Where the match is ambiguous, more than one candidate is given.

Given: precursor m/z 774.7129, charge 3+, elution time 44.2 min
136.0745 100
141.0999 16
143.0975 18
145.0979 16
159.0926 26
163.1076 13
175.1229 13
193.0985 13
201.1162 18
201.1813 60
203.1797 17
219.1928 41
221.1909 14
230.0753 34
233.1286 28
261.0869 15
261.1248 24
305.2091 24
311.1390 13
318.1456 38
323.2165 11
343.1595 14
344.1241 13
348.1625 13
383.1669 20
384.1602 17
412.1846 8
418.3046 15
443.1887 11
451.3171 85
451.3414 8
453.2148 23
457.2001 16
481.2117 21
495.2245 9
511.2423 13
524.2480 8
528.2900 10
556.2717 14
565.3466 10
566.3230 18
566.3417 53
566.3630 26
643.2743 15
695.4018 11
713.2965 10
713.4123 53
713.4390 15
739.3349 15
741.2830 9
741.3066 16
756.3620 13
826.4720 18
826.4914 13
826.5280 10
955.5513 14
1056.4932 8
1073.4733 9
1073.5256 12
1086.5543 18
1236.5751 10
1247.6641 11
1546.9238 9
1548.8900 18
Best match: INDNVEAPYGYMELFDK(itraq8), high
Chemical formula: C98[13C]7H156N23[15N]O33S; Intensity explained: 39%; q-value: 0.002; Observed mass: 2321.117 Da; Stretches of unproven order: I1-D3, E6-A7, P8-G10
Peaks accounted for:
136.0745 100 immonium Y
141.0999 16 none
143.0975 18 none
145.0979 16 none
159.0926 26 none
163.1076 13 none
175.1229 13 none
193.0985 13 none
201.1162 18 none
201.1813 60 none
203.1797 17 none
219.1928 41 none
221.1909 14 none
230.0753 34 none
233.1286 28 none
261.0869 15 none
261.1248 24 none
305.2091 24 tag ion
311.1390 13 none
318.1456 38 internal PYG
323.2165 11 none
343.1595 14 b3
344.1241 13 none
348.1625 13 none
383.1669 20 none
384.1602 17 none
412.1846 8 none
418.3046 15 none
443.1887 11 internal NDNV
451.3171 85 y1
451.3414 8 none
453.2148 23 none
457.2001 16 b4
481.2117 21 none
495.2245 9 none
511.2423 13 none
524.2480 8 none
528.2900 10 none
556.2717 14 b5
565.3466 10 none
566.3230 18 none
566.3417 53 y2
566.3630 26 none
643.2743 15 none
695.4018 11 y3-H2O
713.2965 10 none
713.4123 53 y3
713.4390 15 none
739.3349 15 b7-NH3
741.2830 9 none
741.3066 16 none
756.3620 13 b7
826.4720 18 none
826.4914 13 y4
826.5280 10 none
955.5513 14 y5
1056.4932 8 none
1073.4733 9 b10
1073.5256 12 none
1086.5543 18 none
1236.5751 10 b11
1247.6641 11 none
1546.9238 9 none
1548.8900 18 none

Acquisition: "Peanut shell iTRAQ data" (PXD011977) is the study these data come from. The sample originates from Arachis hypogaea. Digestion of the proteins employed trypsin. Instrument: TripleTOF 5600.